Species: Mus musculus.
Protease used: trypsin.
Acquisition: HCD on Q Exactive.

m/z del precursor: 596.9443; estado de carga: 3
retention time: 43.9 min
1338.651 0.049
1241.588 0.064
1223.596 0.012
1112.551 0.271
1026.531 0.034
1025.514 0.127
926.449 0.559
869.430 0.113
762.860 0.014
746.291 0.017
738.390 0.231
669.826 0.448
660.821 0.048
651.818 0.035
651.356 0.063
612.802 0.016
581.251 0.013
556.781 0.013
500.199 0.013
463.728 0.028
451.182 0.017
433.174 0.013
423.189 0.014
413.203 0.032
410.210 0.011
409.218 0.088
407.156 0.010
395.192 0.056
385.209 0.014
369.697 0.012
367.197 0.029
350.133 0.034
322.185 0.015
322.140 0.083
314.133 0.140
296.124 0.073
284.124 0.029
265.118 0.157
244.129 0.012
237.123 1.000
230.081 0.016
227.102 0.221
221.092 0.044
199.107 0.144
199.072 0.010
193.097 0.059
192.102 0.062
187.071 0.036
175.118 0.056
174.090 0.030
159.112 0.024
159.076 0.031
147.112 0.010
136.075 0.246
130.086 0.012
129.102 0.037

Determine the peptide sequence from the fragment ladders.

The precursor m/z of 596.9443 at charge 3+ translates to a neutral mass of 1787.811 Da.

We read the y series from the C-terminus, starting from water plus a proton (19.018):
y1 175.118: +156.100 = R
y2 322.185: +147.067 = F
y3 409.218: +87.033 = S
y 651.356: +242.138 = possibly E + L/I, or K + N
y 738.390: +87.034 = S
y 869.430: +131.040 = M
y 926.449: +57.019 = G
y 1025.514: +99.065 = V
y 1112.551: +87.037 = S
y 1241.588: +129.037 = E
y 1338.651: +97.063 = P
What is left from the last y ion to MH+: 450.17 = an unread stretch

The b-ion series, read from the N-terminus, with a start of 1.007 (one proton):
b2 265.118: +264.111 = possibly T + Y
b3 322.140: +57.022 = G
b4 451.182: +129.042 = E

From these steps alone: <264.111>GEPESVGMS<242.138>SFR.

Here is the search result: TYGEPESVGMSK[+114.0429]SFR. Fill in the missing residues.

264.111: TY, 264.111 by calculation
242.138: K[+114.0429], 242.138 by calculation
Calculated mass 1787.815 Da; observed 1787.811 Da.

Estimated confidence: 0.99
Annotated peaks:
- a2, 237.123
- y7, 926.449
- y11 2+, 669.826
- y9, 1112.551
- imm(Y), 136.075
- y5, 738.390
- int(EP), 227.102
- b2, 265.118
- int(EP-CO), 199.107
- int(PES), 314.133
- y8, 1025.514
- y6, 869.430
- y3, 409.218
- b3, 322.140
- int(PES-H2O), 296.124
- y10, 1241.588
- y4, 651.356
- int(YG-CO), 193.097
- y1, 175.118
- y11, 1338.651
- y11-H2O 2+, 660.821
- int(YG), 221.092
- int(GE), 187.071
- int(YGE), 350.133
- int(PESV), 413.203
- int(GE-CO), 159.076
- int(GEP), 284.124
- y7 2+, 463.728
- b4, 451.182
- b7-H2O, 746.291
- y2, 322.185
- a4, 423.189
- y13 2+, 762.860
- y9 2+, 556.781
- b4-H2O, 433.174
- y5 2+, 369.697
- int(SVG), 244.129
- y10-H2O, 1223.596